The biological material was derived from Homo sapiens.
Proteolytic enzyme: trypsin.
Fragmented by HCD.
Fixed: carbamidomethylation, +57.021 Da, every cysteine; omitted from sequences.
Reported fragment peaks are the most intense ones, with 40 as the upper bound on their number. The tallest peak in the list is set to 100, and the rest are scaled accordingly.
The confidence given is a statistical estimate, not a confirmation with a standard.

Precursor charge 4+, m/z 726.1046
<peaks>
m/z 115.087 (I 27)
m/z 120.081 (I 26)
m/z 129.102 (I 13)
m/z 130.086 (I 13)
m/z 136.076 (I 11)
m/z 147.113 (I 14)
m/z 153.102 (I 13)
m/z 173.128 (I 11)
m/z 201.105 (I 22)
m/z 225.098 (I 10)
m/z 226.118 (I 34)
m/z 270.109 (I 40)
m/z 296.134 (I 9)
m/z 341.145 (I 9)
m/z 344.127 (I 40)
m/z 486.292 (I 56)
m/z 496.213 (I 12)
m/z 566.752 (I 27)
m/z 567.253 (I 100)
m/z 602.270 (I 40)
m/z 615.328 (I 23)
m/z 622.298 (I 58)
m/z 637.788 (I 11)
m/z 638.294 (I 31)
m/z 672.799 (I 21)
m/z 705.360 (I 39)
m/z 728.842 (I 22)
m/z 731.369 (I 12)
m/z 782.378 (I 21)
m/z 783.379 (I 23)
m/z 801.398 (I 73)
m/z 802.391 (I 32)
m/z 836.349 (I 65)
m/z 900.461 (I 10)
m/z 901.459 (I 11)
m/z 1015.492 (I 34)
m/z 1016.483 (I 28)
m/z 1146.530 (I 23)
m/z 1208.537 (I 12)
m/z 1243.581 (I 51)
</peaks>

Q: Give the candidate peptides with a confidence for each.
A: {"SHAAEAPGDPQAAASLLAPMDVGEEPLEK": "99%"}

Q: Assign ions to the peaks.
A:
129.10: y1-18
130.09: y1-17
147.11: y1
225.10: b2
226.12: internal PQ
270.11: internal PGD
296.13: b3
341.15: internal DPQ
344.13: internal PMD
486.29: y4
496.21: b5
566.75: b12(2+)
567.25: b6
602.27: b13(2+)
615.33: y5
622.30: y11(2+)
637.79: b14(2+)
672.80: b15-17(2+)
728.84: b16-18(2+)
783.38: y7-18
801.40: y7
836.35: b9
900.46: y8
901.46: y8 isotope
1015.49: y9
1146.53: y10
1208.54: b25(2+)
1243.58: y11

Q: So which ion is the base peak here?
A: What appears at m/z 567.253 is b6, namely the first 6 residues (SHAAEA), charge 1+.

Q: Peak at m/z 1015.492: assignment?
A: The peak at m/z 1015.492 belongs to y9, i.e. the last 9 residues (DVGEEPLEK), charge 1+.

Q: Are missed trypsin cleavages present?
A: Zero.

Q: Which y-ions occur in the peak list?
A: y1, y4, y5, y7, y8, y9, y10 and y11.